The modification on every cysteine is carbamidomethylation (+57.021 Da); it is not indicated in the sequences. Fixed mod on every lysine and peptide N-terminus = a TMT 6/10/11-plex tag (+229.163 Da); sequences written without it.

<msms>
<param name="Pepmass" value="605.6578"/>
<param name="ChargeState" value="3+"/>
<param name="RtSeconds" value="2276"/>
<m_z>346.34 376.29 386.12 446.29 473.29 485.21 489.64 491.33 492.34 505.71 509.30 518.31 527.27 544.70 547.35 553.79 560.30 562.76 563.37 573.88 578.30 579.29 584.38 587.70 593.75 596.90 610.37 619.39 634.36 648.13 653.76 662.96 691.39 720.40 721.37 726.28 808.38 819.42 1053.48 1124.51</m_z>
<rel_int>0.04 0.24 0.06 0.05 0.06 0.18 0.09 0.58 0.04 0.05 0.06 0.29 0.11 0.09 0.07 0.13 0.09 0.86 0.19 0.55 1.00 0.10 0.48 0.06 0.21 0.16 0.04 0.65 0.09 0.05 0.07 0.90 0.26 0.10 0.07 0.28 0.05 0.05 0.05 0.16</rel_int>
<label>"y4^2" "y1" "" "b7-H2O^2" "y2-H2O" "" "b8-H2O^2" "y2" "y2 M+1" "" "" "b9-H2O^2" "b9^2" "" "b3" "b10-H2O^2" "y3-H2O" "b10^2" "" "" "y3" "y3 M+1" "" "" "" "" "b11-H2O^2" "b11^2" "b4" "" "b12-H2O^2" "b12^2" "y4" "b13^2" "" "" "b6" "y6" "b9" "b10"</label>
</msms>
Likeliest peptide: GM(+15.99)LSSSTSGAISDK
Est. probability: 0.99
Also possible: none in contention
Modified residues: oxidation on M2
Calculated monoisotopic mass: 1813.9497 Da
Mass error: +1.0 ppm
Explained intensity: 71%
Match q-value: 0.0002
Protein's organism: Homo sapiens

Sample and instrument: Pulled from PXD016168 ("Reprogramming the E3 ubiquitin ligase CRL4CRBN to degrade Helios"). This one is from Homo sapiens. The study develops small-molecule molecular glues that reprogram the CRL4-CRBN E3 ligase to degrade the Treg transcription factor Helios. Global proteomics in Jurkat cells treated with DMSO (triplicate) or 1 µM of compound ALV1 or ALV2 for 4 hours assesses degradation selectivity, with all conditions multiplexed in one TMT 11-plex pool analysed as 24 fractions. The sample: run type: fraction series; strain: Jurkat; material: cells; health: T-cell acute lymphoblastic leukemia cell line; time: 4 hours; tmt channels: vehicle (DMSO) x3, ALV1 1 µM, ALV2 1 µM; fraction: 5. The digest was prepared with trypsin. The mass spectrometer used was Orbitrap Fusion Lumos, with CID as the fragmentation method. Fragment tolerance: 0.5 m/z.